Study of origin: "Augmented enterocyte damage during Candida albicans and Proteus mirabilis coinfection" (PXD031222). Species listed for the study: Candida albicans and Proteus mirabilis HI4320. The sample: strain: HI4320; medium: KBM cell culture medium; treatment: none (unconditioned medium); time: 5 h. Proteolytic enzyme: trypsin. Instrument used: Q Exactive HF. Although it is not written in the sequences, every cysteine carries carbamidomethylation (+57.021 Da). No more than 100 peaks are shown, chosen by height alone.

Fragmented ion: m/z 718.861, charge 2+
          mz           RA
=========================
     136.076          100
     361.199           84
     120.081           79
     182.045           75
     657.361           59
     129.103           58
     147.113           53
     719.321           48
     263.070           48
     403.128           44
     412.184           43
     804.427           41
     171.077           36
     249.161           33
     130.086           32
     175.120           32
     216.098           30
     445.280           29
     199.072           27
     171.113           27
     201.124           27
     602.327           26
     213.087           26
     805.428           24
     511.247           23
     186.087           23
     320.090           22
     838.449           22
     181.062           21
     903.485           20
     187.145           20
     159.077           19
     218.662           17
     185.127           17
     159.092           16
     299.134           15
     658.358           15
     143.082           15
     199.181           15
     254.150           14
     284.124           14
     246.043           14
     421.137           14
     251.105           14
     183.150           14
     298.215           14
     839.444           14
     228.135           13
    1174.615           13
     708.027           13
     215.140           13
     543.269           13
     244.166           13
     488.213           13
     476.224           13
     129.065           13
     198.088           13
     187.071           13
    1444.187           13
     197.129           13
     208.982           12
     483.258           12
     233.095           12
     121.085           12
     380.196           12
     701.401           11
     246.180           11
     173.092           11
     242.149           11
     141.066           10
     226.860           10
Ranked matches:
#1 DM[+15.9949]GTIVFPDAQVK - 99%
Modifications: oxidation on M2
Calculated mass: 1435.7017 Da
Explained intensity: 37%
Backbone bonds with an ion: 9 of 12
Protein's organism: Proteus mirabilis
Order taken from the database: D1-M2, P8-D9, A10-Q11
Fragment ions: 120.081 Imm-F | 121.085 Imm-F M+1 | 129.103 y1-H2O | 130.086 y1-NH3 | 147.113 y1 | 199.072 b2-CH4SO | 246.180 y2 | 263.070 b2 | 284.124 int(PDA) | 320.090 b3 | 403.128 b4-H2O | 412.184 int(PDAQ) | 421.137 b4 | 445.280 y4 | 543.269 y5-NH3 | 657.361 y6 | 658.358 y6 M+1 | 804.427 y7 | 805.428 y7 M+1 | 903.485 y8